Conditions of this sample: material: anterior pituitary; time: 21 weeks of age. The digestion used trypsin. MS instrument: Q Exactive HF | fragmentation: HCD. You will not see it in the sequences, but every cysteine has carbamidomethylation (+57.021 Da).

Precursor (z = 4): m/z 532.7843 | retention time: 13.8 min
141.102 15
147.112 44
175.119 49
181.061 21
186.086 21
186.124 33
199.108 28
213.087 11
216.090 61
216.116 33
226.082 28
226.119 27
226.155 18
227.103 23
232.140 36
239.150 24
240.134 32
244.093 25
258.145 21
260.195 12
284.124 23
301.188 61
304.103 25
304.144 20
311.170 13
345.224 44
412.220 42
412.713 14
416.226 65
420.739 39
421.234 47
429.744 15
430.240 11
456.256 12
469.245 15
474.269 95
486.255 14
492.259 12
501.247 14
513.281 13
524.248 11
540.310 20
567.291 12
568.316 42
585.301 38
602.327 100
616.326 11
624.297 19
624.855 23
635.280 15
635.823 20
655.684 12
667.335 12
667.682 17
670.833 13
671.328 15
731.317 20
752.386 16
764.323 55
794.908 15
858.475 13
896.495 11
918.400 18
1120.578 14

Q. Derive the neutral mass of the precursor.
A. With 1.00728 as the proton mass, (m/z − 1.00728) × 4 = 2127.108 Da.

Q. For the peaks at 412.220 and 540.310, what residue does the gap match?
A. The residue matching the gap of 128.090 is lysine (K), residue mass 128.095.

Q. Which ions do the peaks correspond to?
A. y1 +R (175.119), y2 +G (232.140), y3 +L (345.224), y4 +E (474.269), y5 +Q (602.327), y7 +QK (858.475), y7^2+ (429.744), y9 +FD (1120.578), y13^2+ (794.908), b2 +KP (226.155), b4 +EG (412.220), b5 +K (540.310), b7 +PD (752.386), b11^2+ (635.823), y4-18 (456.256), y5-17 (585.301), y7-18^2+ (420.739), y7-17^2+ (421.234), y10-17^2+ (616.326), int(PEG) (284.124), int(PEGKPD) (624.297)

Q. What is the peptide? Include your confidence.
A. {"KPEGKPDQKFDQKQELGR": "99%"}

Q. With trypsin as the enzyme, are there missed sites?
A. Missed after K9 and K13; count 2.

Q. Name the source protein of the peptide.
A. Matrin 3 (MATR3, A0AAA9TE63), residues 479 to 496.